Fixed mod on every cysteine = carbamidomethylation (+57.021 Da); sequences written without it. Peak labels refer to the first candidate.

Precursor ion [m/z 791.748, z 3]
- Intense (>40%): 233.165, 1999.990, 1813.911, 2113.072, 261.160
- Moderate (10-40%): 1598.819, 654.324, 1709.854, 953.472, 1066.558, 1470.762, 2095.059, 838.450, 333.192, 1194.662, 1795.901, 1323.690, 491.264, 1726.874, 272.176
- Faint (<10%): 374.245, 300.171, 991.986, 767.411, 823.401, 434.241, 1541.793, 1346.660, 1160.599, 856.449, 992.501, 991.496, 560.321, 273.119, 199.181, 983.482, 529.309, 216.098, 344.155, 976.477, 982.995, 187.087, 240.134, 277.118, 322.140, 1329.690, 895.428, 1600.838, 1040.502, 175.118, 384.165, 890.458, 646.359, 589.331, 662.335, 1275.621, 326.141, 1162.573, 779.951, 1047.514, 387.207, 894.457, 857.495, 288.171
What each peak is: 333.19 y2 | 434.24 y3 | 491.26 y4 | 654.32 y5 | 767.41 y6 | 838.45 y7 | 953.47 y8 | 1066.56 y9 | 1194.66 y10 | 1323.69 y11 | 1470.76 y12 | 1541.79 y13 | 1598.82 y14 | 1726.87 y15 | 1813.91 y16 | 1999.99 y17 | 2113.07 y18 | 261.16 b2 | 374.25 b3 | 560.32 b4 | 1709.85 y15-NH3 | 1795.90 y16-H2O | 991.50 y17-H2O^2 | 991.99 y17-NH3^2 | 2095.06 y18-H2O | 233.17 a2 | 216.10 SQ internal | 272.18 IW-CO internal | 273.12 SQG internal | 277.12 FE internal | 300.17 IW internal | 322.14 YGT internal | 344.16 SQGA internal
Interpretation: FIIWSQGAFEKLDAIYGTWK
Reliability: 0.99
Monoisotopic mass: 2372.2205 Da
Intensity explained: 91%
Neutral mass: 2372.222 Da

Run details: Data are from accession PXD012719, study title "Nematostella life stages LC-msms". The analysed material came from Nematostella vectensis. The peptides result from digestion with trypsin. Recorded on Q Exactive. Multiply charged fragments may be listed at their singly charged m/z, since the data were charge-deconvoluted.